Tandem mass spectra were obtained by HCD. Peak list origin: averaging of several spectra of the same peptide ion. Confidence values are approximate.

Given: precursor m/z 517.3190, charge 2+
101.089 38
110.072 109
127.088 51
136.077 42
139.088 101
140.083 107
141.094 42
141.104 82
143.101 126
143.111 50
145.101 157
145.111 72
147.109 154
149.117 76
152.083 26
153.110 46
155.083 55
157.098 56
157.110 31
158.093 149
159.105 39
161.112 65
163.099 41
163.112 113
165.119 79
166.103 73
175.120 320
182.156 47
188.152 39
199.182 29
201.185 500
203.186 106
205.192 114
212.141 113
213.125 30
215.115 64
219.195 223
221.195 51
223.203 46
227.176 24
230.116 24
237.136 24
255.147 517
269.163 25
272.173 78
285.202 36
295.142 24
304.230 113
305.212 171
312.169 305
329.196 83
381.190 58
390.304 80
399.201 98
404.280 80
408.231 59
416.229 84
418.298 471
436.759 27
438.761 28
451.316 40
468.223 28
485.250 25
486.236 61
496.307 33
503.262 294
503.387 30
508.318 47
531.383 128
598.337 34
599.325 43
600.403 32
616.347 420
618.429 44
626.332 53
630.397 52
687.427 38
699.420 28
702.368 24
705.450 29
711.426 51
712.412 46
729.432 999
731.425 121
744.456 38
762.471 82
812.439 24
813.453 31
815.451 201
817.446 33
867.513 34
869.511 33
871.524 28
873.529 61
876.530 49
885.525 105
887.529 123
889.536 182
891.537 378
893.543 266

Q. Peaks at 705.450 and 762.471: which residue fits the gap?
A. A difference of 57.021 is observed; it matches glycine (G), residue mass 57.021.

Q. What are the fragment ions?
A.
ion	m/z
y1-18	157.110
y1-17	158.093
y1	175.120
y2-17	255.147
y2	272.173
whole tag	305.212
y3-17	312.169
y3	329.196
a1	390.304
y4-17	399.201
y4	416.229
b1	418.298
y5-18	485.250
y5-17	486.236
y5	503.262
a2	503.387
precursor-18(2+)	508.318
b2	531.383
y6-18	598.337
y6-17	599.325
b3-18	600.403
y6	616.347
b4	705.450
b5-18	744.456
b5	762.471

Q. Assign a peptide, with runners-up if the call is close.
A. {"[+304.2054]-LLSSGPR": "99%"}

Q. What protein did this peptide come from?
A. Aspartate ammonia-lyase (aspA, P0AC38), residues 300 to 306.

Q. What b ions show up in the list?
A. b1, b2, b4 and b5.

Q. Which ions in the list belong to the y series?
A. y1, y2, y3, y4, y5 and y6.